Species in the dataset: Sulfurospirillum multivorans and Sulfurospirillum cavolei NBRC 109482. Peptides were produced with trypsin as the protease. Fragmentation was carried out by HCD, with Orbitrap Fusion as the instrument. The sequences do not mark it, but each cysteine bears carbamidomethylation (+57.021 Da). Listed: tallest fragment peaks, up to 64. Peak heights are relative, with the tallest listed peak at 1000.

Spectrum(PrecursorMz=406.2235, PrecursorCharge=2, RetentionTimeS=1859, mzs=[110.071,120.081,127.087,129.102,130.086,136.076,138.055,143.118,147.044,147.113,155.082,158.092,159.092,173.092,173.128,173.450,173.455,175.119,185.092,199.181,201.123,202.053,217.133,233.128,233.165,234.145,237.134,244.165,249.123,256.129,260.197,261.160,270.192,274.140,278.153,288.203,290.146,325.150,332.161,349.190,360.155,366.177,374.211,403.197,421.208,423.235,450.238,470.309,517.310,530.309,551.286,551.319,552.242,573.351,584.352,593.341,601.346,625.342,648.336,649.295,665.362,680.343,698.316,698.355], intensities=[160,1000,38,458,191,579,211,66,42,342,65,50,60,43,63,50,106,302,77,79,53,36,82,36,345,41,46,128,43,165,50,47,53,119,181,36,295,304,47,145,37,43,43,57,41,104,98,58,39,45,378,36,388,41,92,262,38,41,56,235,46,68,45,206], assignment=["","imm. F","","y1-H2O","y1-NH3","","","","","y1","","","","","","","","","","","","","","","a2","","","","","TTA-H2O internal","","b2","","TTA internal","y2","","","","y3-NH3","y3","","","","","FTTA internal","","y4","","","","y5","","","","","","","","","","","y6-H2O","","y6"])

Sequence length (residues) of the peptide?
7 amino acid residues.

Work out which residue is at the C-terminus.
It is lysine (K).

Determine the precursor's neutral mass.
810.432 Da, found by subtracting 1.00728 from the m/z and multiplying the difference by 2.

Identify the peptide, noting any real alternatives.
LFTTAMK
Reliability: confident, 99%
Next best: none

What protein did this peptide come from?
histidine kinase (CFH80_07265, A0A2D3WA71, Sulfurospirillum cavolei), residues 217 to 223; the same sequence is also encoded elsewhere (other genes: 1).

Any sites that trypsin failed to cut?
No.